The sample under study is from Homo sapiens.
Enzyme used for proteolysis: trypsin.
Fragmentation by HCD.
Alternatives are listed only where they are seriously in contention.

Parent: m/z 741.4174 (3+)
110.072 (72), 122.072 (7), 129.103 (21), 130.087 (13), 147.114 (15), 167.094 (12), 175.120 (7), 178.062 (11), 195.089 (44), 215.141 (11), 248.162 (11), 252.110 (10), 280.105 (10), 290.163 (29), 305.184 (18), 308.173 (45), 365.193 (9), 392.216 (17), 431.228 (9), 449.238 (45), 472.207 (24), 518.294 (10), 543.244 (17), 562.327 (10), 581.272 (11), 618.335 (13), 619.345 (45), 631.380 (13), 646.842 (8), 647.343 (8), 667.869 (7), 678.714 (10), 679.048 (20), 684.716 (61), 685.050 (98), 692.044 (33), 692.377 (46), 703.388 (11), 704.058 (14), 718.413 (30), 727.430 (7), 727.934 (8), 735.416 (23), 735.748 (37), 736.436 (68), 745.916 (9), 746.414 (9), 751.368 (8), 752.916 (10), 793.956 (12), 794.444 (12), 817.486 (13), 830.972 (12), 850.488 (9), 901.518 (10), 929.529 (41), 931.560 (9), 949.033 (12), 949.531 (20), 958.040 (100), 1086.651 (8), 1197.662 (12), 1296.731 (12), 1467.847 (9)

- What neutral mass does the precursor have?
  The expression (m/z − 1.00728) × 3 evaluates to 2221.230 Da.

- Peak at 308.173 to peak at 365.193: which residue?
  The step is 57.020; glycine (G) has residue mass 57.021 and matches it.

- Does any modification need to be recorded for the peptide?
  No, none.

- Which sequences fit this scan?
  IGHGGTLDSAARGVLVVGIGSGTK
Probability correct: 0.99

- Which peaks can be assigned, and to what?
  m/z 110.072: imm. H
m/z 129.103: y1-H2O
m/z 130.087: y1-NH3
m/z 147.114: y1
m/z 167.094: internal GH-CO
m/z 195.089: internal GH
m/z 215.141: internal TL
m/z 248.162: y2
m/z 252.110: internal GHG
m/z 290.163: b3-H2O
m/z 305.184: y3
m/z 308.173: b3
m/z 365.193: b4
m/z 392.216: y4
m/z 431.228: y5-H2O
m/z 449.238: y5
m/z 562.327: y6
m/z 618.335: b7-H2O
m/z 619.345: y7
m/z 646.842: b14^2
m/z 647.343: b14^2 isotope
m/z 684.716: y22^3
m/z 685.050: y22^3 isotope
m/z 703.388: b15^2
m/z 718.413: y8
m/z 727.430: y16-H2O^2
m/z 727.934: y16-H2O^2 isotope
m/z 735.416: precursor-H2O^3
m/z 735.748: precursor-NH3^3
m/z 736.436: y16^2
m/z 752.916: b16^2
m/z 793.956: y17^2
m/z 817.486: y9
m/z 830.972: b18^2
m/z 850.488: y18^2
m/z 929.529: y20^2
m/z 949.033: y21-H2O^2
m/z 949.531: y21-NH3^2
m/z 958.040: y21^2
m/z 1086.651: y12